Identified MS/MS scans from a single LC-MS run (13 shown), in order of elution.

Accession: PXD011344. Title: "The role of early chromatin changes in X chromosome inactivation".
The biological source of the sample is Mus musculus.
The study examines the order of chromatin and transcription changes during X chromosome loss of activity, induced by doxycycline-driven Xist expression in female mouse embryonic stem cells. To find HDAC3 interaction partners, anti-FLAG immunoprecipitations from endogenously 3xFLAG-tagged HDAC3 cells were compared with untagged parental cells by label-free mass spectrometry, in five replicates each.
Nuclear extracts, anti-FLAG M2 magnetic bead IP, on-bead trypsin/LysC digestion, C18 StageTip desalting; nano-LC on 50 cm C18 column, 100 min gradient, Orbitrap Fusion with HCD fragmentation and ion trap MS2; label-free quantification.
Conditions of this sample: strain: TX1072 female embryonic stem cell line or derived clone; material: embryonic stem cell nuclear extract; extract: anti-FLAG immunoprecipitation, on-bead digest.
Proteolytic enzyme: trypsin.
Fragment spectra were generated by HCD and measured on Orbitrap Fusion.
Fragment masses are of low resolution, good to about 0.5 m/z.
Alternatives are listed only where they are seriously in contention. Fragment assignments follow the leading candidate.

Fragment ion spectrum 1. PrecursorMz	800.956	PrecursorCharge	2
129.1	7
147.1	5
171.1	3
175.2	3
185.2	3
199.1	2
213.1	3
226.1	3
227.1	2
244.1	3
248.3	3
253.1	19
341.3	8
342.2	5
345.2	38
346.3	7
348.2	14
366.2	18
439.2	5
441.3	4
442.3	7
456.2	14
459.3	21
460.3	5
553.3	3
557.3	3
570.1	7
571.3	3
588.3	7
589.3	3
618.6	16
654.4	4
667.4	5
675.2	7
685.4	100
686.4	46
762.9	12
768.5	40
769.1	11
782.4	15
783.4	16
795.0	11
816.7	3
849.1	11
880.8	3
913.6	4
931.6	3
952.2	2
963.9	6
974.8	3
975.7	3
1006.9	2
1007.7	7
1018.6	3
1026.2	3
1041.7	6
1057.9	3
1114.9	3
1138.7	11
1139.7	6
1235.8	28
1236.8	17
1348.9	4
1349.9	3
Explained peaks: y1 (147.1), y8 (816.7), y10 (1041.7), y11 (1138.7), y11^2 (570.1), y12 (1235.8), y12^2 (618.6), y13 (1348.9), b2 (253.1), b3 (366.2), y1-18 (129.1), b3-18 (348.2), b7-17 (768.5), y11 iso1 (1139.7), y12 iso1 (1236.8), y13 iso1 (1349.9)
Putative peptide: HDLPPPKSPALSTLK, 90%

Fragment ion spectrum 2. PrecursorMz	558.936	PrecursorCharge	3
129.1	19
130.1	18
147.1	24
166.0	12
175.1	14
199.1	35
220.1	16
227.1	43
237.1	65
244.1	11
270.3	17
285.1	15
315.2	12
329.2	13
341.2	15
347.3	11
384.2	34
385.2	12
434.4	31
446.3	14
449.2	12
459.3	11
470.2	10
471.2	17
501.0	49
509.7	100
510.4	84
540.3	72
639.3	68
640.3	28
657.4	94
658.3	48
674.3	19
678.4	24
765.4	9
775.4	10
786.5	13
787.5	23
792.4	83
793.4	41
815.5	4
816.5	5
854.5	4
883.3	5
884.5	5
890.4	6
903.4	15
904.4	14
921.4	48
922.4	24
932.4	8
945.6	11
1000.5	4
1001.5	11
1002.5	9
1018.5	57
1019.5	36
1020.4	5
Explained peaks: y1 (147.1), y3 (347.3), y4 (434.4), y6 (678.4), y7 (792.4), y8 (921.4), y9 (1018.5), y9^2 (509.7), b2 (237.1), b3 (384.2), b4 (471.2), b6 (657.4), b8 (883.3), y1-18 (129.1), y8-18 (903.4), y9-18 (1000.5), y9-17 (1001.5), b5-18 (540.3), b6-18 (639.3), b6^2 or y3-18 (329.2), b3 iso1 (385.2), b6-18 iso1 (640.3), b6 iso1 (658.3), y7 iso1 (793.4), y8 iso1 (922.4), y9 iso1 (1019.5)
Putative peptide: VHFSSVPENEDSSLK, 99%

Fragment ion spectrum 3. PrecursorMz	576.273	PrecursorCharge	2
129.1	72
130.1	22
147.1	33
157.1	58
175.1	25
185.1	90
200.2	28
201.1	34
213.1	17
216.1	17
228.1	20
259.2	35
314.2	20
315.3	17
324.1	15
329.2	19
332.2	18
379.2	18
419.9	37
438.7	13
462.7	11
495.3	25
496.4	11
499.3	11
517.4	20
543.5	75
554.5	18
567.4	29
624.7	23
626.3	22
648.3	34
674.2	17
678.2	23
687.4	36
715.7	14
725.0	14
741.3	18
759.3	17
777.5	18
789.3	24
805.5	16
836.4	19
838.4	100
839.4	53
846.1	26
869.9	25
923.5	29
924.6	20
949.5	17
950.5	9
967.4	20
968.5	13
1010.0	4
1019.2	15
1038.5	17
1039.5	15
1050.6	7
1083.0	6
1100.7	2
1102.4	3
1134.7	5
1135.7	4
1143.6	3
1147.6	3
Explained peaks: y1 (147.1), y3 (332.2), y4 (495.3), y5 (626.3), y6 (741.3), y7 (838.4), y7^2 (419.9), y8 (967.4), y9 (1038.5), b2 (185.1), y1-18 (129.1), a2 (157.1), precursor-18^2 (567.4), y4 iso1 (496.4), y7 iso1 (839.4), y8 iso1 (968.5)
Putative peptide: LAEPDMYQGK, 99%

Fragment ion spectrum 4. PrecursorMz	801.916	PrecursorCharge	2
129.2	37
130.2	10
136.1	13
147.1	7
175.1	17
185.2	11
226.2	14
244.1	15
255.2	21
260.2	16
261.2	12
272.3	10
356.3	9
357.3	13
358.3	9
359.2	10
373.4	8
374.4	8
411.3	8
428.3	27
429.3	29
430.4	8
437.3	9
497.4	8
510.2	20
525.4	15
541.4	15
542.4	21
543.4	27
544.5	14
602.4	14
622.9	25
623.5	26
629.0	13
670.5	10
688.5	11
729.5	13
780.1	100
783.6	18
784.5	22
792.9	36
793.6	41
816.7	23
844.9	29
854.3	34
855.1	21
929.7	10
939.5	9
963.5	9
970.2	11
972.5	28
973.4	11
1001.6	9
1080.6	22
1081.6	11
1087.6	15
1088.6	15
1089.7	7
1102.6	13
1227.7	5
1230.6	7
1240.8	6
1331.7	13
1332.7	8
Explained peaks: y1 (175.1), y2 (272.3), y3 (373.4), y6 (602.4), y11^2 (622.9), b4 (359.2), b9 (1001.6), b12 (1230.6), b13 (1331.7), y2-17 (255.2), y3-17 (356.3), y10-17 (1080.6), y11-17 (1227.7), b8-18 (854.3), precursor-18^2 (792.9), y10-17 iso1 (1081.6), b13 iso1 (1332.7)
Putative peptide: TGAEFPRLEGTATPR, 90%

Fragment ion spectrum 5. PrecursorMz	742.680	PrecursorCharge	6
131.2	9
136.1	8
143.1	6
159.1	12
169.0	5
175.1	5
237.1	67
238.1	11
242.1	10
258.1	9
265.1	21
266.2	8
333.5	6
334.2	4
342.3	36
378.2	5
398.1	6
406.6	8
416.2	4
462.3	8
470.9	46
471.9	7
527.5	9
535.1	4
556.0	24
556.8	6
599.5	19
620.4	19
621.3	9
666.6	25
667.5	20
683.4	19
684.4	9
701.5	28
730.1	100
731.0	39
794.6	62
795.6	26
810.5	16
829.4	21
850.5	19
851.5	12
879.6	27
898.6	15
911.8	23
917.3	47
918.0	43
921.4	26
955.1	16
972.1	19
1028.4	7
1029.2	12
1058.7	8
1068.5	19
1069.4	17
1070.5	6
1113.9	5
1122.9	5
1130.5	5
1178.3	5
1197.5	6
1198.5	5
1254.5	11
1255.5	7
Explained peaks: y1 (175.1), y6 (683.4), y6^2 (342.3), y8^2 (470.9), y9^2 (527.5), y10^2 (556.0), y11^2 (599.5), b2 (265.1), b3 (378.2), b9 (1130.5), b21^2 (1254.5), b24^3 (917.3), a2 (237.1), b16^2 or b25^3 (955.1), b8 or y20^2 (1029.2), immonium Y (136.1), y6 iso1 (684.4)
Putative peptide: TYLQQHEETPASHEKEGYHQLNAGIEGCCSGIQEPPRASR, 90%

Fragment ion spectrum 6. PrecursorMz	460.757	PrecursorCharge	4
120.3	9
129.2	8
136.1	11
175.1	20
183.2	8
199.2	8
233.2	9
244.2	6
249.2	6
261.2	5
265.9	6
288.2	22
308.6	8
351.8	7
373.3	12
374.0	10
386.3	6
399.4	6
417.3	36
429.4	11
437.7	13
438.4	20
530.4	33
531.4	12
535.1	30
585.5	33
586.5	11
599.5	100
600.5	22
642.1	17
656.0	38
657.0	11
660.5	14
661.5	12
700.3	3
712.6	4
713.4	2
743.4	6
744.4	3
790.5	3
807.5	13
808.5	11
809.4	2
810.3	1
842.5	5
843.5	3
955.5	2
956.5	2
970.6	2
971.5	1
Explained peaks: y1 (175.1), y2 (288.2), y3 (417.3), y4 (530.4), b2 (244.2), b11^2 (535.1), b12^2 (599.5), b13^2 (656.0), b13^3 (437.7), b14^2 (712.6), y3-18 (399.4), a4 (386.3), y4 iso1 (531.4)
Putative peptide: SRGLSPGRAGEELIELR, 99%

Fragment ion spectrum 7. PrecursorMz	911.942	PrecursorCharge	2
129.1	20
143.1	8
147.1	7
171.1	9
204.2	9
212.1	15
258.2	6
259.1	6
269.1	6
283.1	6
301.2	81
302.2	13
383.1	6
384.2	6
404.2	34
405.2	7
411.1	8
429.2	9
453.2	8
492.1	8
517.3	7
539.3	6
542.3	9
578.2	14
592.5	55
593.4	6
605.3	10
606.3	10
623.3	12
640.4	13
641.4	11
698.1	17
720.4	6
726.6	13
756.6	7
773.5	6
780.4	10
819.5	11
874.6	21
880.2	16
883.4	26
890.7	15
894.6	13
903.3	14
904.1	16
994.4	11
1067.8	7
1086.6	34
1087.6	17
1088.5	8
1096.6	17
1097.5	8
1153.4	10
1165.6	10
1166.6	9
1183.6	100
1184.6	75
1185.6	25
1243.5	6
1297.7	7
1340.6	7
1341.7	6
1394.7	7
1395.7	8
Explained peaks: y1 (147.1), y2 (204.2), y3 (301.2), y4 (404.2), y5 (517.3), y7 (773.5), y10 (1086.6), y11 (1183.6), y11^2 (592.5), y12 (1297.7), y13 (1394.7), y13^2 (698.1), y14^2 (726.6), y17^2 (883.4), b2 (171.1), b3 (258.2), b5 (429.2), b7 (640.4), y1-18 (129.1), y3-18 (283.1), y11-18 (1165.6), b5-18 (411.1), b7-17 (623.3), b8-17 (720.4), a2 (143.1), y8 or y17-18^2 (874.6), y4 iso1 (405.2), y10 iso1 (1087.6), y11 iso1 (1184.6), y13 iso1 (1395.7)
Putative peptide: GISNGPNPPDTQQLCPGK, 99%

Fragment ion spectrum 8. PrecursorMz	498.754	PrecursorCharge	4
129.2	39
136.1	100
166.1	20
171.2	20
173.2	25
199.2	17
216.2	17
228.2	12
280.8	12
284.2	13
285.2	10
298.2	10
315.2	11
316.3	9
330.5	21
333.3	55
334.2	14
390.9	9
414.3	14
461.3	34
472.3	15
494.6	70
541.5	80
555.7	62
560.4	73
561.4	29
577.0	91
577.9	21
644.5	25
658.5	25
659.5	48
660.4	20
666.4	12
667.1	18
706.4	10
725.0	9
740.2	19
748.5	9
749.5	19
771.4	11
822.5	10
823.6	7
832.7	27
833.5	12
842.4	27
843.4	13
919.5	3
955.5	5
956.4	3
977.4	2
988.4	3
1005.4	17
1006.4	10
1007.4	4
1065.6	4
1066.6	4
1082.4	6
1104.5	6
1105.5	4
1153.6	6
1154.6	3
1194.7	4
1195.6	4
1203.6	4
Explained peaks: y2 (333.3), y3 (461.3), y4 (560.4), y4^2 (280.8), y5 (659.5), y6 (822.5), y9 (1065.6), y10 (1194.7), y11^2 (666.4), y12^2 (740.2), y14^2 (832.7), y14^3 (555.7), b2 (216.2), y1-18 (129.2), y2-18 (315.2), b2-17 (199.2), b10-17 (1082.4), b10-18^2 (541.5), b11-17 (1153.6), b11-18^2 (577.0), b12-18^2 (658.5), precursor-18^4 (494.6), immonium Y (136.1), y4 iso1 (561.4), y5 iso1 (660.4), b11-17 iso1 (1154.6), y10 iso1 (1195.6)
Putative peptide: QSIGQFHEGDAYVVKWK, 99%

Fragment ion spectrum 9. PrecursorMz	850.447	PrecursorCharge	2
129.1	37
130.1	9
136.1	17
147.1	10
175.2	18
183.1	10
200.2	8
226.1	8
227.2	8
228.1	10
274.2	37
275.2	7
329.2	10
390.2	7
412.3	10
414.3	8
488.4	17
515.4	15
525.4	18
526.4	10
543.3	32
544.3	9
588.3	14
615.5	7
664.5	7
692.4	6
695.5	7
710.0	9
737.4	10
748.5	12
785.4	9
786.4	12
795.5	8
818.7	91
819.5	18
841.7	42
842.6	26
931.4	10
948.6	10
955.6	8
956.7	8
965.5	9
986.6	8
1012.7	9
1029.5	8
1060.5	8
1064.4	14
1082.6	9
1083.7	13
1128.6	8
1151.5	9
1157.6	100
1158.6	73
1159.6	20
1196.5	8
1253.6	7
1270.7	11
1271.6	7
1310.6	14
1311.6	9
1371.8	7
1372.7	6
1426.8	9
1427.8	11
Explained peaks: y1 (175.2), y3 (390.2), y8 (931.4), y9 (1060.5), y10 (1157.6), y11 (1270.7), y12 (1371.8), y14^2 (786.4), b2 (200.2), b3 (329.2), b5 (543.3), b12 (1310.6), y5-17 (615.5), y11-17 (1253.6), b2-17 (183.1), b4-18 (412.3), b5-18 (525.4), a5 (515.4), precursor-18^2 (841.7), b5 iso1 (544.3), y10 iso1 (1158.6), y11 iso1 (1271.6), b12 iso1 (1311.6), y12 iso1 (1372.7)
Putative peptide: KAETLPEVEAELSQR, 99%

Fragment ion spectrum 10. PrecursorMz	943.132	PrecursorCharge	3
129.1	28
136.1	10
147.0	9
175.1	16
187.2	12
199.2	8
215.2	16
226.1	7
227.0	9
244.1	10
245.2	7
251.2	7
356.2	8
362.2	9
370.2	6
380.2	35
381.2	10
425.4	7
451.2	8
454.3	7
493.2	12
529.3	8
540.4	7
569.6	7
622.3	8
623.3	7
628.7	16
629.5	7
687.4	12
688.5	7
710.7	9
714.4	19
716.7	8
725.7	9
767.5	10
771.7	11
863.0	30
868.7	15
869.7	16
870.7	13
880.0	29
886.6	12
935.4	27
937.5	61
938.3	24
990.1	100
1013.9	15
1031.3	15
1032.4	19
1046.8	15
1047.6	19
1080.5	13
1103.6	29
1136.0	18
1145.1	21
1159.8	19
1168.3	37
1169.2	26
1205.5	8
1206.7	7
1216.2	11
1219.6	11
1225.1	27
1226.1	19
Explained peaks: y1 (175.1), y3 (451.2), y5 (687.4), y8^2 (540.4), y17^2 (990.1), y18^2 (1046.8), y19^2 (1103.6), y20^2 (1168.3), b3 (380.2), b4 (493.2), b5 (622.3), b8 (935.4), b12^2 (710.7), b18^2 (1013.9), b3-18 (362.2), a2 (215.2), precursor-18^3 (937.5), immonium Y (136.1), b3 iso1 (381.2), y5 iso1 (688.5)
Putative peptide: ELHIEILSSPHYSANGNYDHVLYR, 99%

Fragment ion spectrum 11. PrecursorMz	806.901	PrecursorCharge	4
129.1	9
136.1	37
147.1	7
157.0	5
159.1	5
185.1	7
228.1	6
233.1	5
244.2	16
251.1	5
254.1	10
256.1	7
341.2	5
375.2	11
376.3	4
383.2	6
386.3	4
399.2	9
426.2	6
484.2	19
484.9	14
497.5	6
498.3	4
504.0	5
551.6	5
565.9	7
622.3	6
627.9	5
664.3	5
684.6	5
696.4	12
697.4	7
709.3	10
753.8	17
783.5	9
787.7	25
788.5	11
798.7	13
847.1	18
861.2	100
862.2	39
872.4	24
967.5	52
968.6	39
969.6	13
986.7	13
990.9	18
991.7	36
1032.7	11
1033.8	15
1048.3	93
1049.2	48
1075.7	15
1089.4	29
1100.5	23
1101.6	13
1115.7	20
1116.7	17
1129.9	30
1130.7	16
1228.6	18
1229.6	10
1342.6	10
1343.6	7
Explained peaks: y1 (147.1), y3 (399.2), y6 (696.4), y7 (783.5), y9 (967.5), y9^2 (484.2), y10^2 (565.9), y14^3 (551.6), y18^3 (664.3), b14^2 (787.7), b15^2 (861.2), b17^2 (990.9), b18^2 (1048.3), b19^2 (1129.9), y1-18 (129.1), y2-18 (244.2), y18-18^2 (986.7), b6-18 (709.3), a2 (251.1), immonium Y (136.1), y6 iso1 (697.4), y9 iso1 (968.6)
Putative peptide: YDYLGDRRPVPAGLFPYNYPSSPTVHDK, 90%

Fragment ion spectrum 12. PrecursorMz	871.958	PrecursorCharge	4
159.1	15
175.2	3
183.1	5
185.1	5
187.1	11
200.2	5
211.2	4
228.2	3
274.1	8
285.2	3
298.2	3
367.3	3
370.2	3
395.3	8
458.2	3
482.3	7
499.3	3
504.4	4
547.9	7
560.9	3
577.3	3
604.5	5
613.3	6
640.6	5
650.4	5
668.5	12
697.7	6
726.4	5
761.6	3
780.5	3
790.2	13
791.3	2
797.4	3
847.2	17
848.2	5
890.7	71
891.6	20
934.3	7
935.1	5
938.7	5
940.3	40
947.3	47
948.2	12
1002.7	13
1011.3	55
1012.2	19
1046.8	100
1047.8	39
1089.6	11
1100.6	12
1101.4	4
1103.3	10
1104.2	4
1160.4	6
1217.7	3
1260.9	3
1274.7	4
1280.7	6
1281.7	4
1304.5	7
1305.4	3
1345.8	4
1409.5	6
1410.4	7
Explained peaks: y1 (175.2), y12^2 (761.6), y13^2 (790.2), y14^2 (847.2), y15^2 (890.7), y16^2 (947.3), y17^2 (1011.3), y19^2 (1103.3), y20^2 (1160.4), y22^2 (1260.9), y23^2 (1304.5), y25^2 (1409.5), y30^3 (1100.6), b2 (187.1), b3 (274.1), b5 (458.2), b7 (668.5), b13 (1280.7), b7-18 (650.4), a2 (159.1), y18^2 or b21^2 (1046.8), b13 iso1 (1281.7)
Putative peptide: SVSPSPLPLSSNNIAQISNGQQLMSQPQLHRR, 99%

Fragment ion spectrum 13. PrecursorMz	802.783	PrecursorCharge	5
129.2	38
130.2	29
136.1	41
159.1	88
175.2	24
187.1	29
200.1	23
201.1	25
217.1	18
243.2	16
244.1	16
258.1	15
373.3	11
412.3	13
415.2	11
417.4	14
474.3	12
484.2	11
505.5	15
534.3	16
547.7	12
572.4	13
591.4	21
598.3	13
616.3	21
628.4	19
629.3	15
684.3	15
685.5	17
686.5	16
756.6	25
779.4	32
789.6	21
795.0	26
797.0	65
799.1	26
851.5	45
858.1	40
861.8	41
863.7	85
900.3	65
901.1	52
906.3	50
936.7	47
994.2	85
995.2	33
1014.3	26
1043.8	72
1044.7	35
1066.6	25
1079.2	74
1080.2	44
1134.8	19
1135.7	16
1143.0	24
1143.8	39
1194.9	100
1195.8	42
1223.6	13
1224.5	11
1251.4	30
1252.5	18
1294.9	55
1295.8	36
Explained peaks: y1 (175.2), y3 (417.4), y5 (616.3), y6 (779.4), y15^2 (936.7), y16^2 (994.2), y17^2 (1043.8), y18^2 (1079.2), y19^2 (1143.0), y20^2 (1194.9), y20^3 (797.0), y21^2 (1251.4), y22^2 (1294.9), y23^3 (906.3), b7 (851.5), b9^2 (547.7), b10 (1223.6), b2-18 (243.2), b4-18 (484.2), a4 (474.3), a9 (1066.6), b15^2 or y22^3 (863.7), immonium Y (136.1), immonium W (159.1), b10 iso1 (1224.5)
Putative peptide: MEKLEGYWGEAQSLCQAVDEHLRETQAQYQALER, 90%